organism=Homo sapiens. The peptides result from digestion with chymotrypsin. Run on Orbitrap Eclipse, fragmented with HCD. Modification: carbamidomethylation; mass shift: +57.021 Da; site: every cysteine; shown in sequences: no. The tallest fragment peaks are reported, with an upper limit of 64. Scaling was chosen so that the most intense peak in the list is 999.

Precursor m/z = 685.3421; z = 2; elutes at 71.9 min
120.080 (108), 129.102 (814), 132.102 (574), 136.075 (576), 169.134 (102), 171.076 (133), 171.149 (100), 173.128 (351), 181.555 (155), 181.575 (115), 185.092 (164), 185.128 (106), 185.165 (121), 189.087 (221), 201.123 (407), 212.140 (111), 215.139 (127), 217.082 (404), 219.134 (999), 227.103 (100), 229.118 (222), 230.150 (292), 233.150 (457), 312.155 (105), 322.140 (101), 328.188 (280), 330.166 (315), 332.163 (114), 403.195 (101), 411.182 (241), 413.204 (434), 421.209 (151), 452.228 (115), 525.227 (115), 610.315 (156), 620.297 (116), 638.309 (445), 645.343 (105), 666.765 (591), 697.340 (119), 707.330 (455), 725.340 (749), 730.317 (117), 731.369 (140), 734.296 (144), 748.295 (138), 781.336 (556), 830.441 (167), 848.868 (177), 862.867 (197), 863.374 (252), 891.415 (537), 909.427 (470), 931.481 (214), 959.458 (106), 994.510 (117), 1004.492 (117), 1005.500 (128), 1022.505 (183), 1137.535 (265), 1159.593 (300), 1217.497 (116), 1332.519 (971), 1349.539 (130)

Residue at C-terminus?
L/I = leucine or isoleucine.

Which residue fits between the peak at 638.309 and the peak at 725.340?
They sit 87.031 apart, and that matches serine (S) (residue mass 87.032).

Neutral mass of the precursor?
That works out to 1368.670 Da: (m/z − 1.00728) × 2.

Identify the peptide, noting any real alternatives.
CLHGGLSPSIDTL
ID confidence: confident, 99%

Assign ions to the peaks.
y1 at 132.102, y2-18 at 215.139, y2 at 233.150, y3-18 at 330.166, b3 at 411.182, int(PSID) at 413.204, b5 at 525.227, a6 at 610.315, b6-18 at 620.297, b6 at 638.309, y6 at 645.343, b7-18 at 707.330, b7 at 725.340, b9-18 at 891.415, b9 at 909.427, a10 at 994.510, b10-18 at 1004.492, b10-18 isotope at 1005.500, b10 at 1022.505, b11 at 1137.535

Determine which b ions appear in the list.
b3, b5, b6, b7, b9, b10 and b11.

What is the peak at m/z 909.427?
The peak at m/z 909.427 is b9: the first 9 residues (CLHGGLSPS), charge 1+.

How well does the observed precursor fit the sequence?
The deviation from the calculated m/z of 685.3427 is -0.8 ppm.

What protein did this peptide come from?
Serine/threonine-protein phosphatase 2A catalytic subunit alpha isoform (PPP2CA, P67775), residues 165 to 177 (not unique: other genes encoding it, 1).